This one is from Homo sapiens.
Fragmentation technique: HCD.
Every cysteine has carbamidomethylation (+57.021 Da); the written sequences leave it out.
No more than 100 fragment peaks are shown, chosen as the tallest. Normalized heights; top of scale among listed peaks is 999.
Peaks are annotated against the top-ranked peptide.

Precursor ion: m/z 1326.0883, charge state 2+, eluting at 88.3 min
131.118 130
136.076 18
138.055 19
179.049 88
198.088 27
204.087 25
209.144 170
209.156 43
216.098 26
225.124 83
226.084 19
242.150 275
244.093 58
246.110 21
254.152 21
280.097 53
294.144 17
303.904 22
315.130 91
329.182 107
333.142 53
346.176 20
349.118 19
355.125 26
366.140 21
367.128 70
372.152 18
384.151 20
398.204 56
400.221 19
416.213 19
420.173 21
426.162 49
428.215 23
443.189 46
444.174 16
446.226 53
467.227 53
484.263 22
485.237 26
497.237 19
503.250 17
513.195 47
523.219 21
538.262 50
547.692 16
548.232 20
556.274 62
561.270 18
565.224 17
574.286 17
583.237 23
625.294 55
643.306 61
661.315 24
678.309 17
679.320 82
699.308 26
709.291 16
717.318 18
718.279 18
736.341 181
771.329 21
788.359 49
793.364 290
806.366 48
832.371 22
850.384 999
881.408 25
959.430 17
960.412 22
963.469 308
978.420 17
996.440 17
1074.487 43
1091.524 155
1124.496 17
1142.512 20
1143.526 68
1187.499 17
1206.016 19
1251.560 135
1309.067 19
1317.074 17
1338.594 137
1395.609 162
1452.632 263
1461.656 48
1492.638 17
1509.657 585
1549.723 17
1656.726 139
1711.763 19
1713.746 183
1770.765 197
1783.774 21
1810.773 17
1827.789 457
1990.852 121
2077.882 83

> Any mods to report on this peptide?
Modifications to report: none.

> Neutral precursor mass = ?
2650.162 Da [(m/z − 1.00728) × 2].

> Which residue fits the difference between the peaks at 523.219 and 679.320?
The interval measures 156.101 and matches arginine (R), residue mass 156.101.

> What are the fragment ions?
- 136.076: Imm-Y
- 179.049: y1
- 198.088: internal QS-18
- 216.098: internal QS
- 225.124: b2-17
- 242.150: b2
- 246.110: internal SSA
- 280.097: y2
- 329.182: b3
- 333.142: internal SSSA
- 349.118: y3-18
- 367.128: y3
- 398.204: b4-18
- 416.213: b4
- 485.237: b5-18
- 503.250: b5
- 523.219: y5
- 556.274: b6-18
- 574.286: b6
- 643.306: b7-18
- 661.315: b7
- 679.320: y6
- 736.341: y7
- 793.364: y8
- 806.366: b8-18
- 832.371: y9-18
- 850.384: y9
- 881.408: b9
- 963.469: y10
- 978.420: b11-17
- 1091.524: y11
- 1124.496: b12-18
- 1142.512: b12
- 1251.560: y12
- 1317.074: precursor-18^2+
- 1338.594: y13
- 1395.609: y14
- 1452.632: y15
- 1492.638: y16-17
- 1509.657: y16
- 1656.726: y17
- 1713.746: y18
- 1770.765: y19
- 1783.774: b19-18
- 1810.773: y20-17
- 1827.789: y20
- 1990.852: y21
- 2077.882: y22

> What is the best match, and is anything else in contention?
LQSSSASYGGGFGGGSCQLGGGRGVSTC
Confidence in the match: confident

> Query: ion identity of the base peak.
m/z 850.384: y9, the last 9 residues (GGGRGVSTC), charge 1+.

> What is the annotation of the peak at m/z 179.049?
The ion y1 accounts for m/z 179.049: the last residue (C), charge 1+.